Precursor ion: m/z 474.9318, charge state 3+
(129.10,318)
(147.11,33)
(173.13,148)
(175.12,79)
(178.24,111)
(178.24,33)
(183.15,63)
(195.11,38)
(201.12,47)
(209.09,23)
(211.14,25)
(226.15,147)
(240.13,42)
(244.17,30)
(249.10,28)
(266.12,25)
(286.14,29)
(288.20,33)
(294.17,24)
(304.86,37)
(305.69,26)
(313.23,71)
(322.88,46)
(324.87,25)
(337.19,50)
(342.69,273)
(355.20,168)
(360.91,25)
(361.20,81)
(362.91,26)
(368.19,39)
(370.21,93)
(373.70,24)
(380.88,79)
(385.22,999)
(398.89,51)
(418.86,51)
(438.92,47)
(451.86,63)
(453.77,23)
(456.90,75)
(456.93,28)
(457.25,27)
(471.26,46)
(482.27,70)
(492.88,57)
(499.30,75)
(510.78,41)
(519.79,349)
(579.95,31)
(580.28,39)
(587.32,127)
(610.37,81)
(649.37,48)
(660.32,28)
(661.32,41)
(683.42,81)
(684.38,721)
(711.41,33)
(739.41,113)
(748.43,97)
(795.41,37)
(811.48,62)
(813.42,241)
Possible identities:
1. RLDPKEPLGNQR [99%]
Modified residues: none; Formula: C60H103N21O19; Precursor error: -0.2 ppm; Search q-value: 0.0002; Protein: Protein bassoon (BSN, Q9UPA5); Residues: 79-90; Order not fixed by the main ion series: R1-D3, L8-Q11
Fragment ions: 175.12 = y1; 183.15 = int. PL-CO; 211.14 = int. PL; 226.15 = int. PK; 294.17 = y5++; 305.69 = b5++; 337.19 = int. PKE-H2O; 342.69 = y6++; 355.20 = int. PKE; 361.20 = b6-H2O++; 368.19 = b3-NH3; 370.21 = b6++; 385.22 = b3; 471.26 = y8++; 482.27 = b4; 510.78 = y9-H2O++; 519.79 = y9++; 587.32 = y5; 610.37 = b5; 684.38 = y6; 711.41 = a6; 739.41 = b6; 795.41 = y7-H2O; 813.42 = y7

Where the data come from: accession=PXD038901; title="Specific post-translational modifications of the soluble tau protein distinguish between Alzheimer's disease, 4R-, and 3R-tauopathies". The material is from Homo sapiens. Experimental condition: material: post mortem brain cortex. Protein digestion was performed with trypsin. Note that the data were acquired on Orbitrap Fusion Lumos with HCD fragmentation.